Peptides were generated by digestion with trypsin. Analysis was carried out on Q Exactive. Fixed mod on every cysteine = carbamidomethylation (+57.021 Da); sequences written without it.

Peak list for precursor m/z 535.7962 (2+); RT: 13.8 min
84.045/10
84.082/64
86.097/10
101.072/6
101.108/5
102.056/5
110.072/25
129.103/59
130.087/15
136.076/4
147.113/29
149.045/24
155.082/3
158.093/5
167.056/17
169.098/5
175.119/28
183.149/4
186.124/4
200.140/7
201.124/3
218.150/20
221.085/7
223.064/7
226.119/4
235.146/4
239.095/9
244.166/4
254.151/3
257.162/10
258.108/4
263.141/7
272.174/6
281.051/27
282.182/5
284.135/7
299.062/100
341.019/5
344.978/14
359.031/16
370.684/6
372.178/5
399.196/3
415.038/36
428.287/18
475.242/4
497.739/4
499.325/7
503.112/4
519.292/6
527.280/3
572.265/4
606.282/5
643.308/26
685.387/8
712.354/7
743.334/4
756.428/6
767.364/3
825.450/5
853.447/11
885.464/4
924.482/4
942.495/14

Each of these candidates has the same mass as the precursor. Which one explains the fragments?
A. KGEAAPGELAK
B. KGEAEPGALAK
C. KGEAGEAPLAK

KGEAGEAPLAK, choice C. Matching b and y ions: 10 for A, 10 for B and 14 for C.

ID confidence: 0.99
Ion assignments: 84.045: imm E-H2O; 84.082: imm K-NH3; 86.097: imm L/I; 101.108: a(1); 102.056: imm E; 129.103: y(1)-H2O; 130.087: y(1)-NH3; 147.113: y(1); 169.098: b(2)-NH3; 186.124: b(2); 200.140: y(2)-H2O; 201.124: y(2)-NH3; 218.150: y(2); 258.108: int. GEA; 282.182: int. APL; 370.684: b(8)²⁺; 428.287: y(4); 499.325: y(5); 527.280: precursor-NH3²⁺; 572.265: b(6); 643.308: b(7); 685.387: y(7); 756.428: y(8); 825.450: a(9); 853.447: b(9); 885.464: y(9); 924.482: b(10); 942.495: y(10)